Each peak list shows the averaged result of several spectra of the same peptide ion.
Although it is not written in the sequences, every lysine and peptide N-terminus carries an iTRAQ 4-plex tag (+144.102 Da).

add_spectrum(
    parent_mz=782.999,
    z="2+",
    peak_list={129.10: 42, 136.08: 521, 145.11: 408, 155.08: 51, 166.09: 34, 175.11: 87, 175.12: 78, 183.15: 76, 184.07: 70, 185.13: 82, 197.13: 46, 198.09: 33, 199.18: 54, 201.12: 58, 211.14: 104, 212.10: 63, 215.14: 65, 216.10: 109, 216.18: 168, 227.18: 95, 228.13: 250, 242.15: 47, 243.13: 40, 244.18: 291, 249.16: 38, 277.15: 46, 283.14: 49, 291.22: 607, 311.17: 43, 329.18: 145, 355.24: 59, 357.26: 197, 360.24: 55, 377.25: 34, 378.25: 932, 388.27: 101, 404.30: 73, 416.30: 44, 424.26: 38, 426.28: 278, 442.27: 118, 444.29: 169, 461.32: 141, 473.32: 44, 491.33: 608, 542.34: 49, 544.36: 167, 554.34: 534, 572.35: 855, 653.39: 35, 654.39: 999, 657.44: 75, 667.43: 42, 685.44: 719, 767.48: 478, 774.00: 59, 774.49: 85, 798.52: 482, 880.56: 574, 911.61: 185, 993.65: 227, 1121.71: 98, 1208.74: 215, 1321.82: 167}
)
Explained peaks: 291.22: y1, 378.25: y2, 491.33: y3, 654.39: y4, 767.48: y5, 880.56: y6, 993.65: y7, 1121.71: y8, 1208.74: y9, 1321.82: y10, 244.18: b1, 357.26: b2, 444.29: b3, 572.35: b4, 685.44: b5, 798.52: b6, 911.61: b7, 360.24: y2-H2O, 473.32: y3-H2O, 426.28: b3-H2O, 554.34: b4-H2O, 667.43: b5-H2O, 216.18: a1, 416.30: a3, 544.36: a4, 657.44: a5, 774.00: p-H2O(2+), 774.49: p-NH3(2+), 198.09: internal-SQ-H2O, 199.18: internal-IL-CO, 201.12: internal-LS, 216.10: internal-SQ, 227.18: internal-IL, 242.15: internal-QI, 249.16: internal-IY-CO, 277.15: internal-IY, 311.17: internal-LSQ-H2O, 329.18: internal-LSQ, 355.24: internal-QIL, 442.27: internal-LSQI, 136.08: imm. Y, 145.11: tag ion
First choice: VLSQILIYLSK
Estimated probability: 99%
Modified residues: only the fixed ones; Matched intensity: 87%; Bonds covered: 10 of 10; Residues whose order the peaks leave open: none

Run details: The sample derives from Plasmodium falciparum. Fragmentation by HCD.